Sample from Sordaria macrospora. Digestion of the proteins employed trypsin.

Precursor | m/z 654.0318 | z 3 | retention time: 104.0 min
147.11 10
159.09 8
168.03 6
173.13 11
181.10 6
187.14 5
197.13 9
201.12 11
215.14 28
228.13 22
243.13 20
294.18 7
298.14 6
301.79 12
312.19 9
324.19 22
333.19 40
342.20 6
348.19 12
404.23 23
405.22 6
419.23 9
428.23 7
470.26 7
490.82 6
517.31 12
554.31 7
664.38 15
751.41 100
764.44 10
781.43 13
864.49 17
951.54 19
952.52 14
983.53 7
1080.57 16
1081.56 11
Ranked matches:
* EIVQPTIVESISFLAWK: 0.99
PTMs: none | Chemical formula: C93H146N20O26 | Precursor error: +0.9 ppm | Explained intensity: 80% | Source protein: MTHFR SAM-binding regulatory domain-containing protein (SMACR_00862, A0A8S9A7I5) | Residues: 477-493 | Organism: Sordaria macrospora | Order not fixed by the main ion series: E1-I2, P5-I7
Marked peaks: 147.11 (y1), 333.19 (y2), 404.23 (y3), 517.31 (y4), 664.38 (y5), 751.41 (y6), 864.49 (y7), 951.54 (y8), 1080.57 (y9), 243.13 (b2), 342.20 (b3), 470.26 (b4), 781.43 (b7), 324.19 (b3-H2O), 215.14 (a2), 173.13 (SI-CO internal), 201.12 (SI internal), 228.13 (VQ internal), 294.18 (PTI-H2O internal), 312.19 (PTI internal), 348.19 (ISF internal), 419.23 (SFLA internal), 159.09 (Imm-W)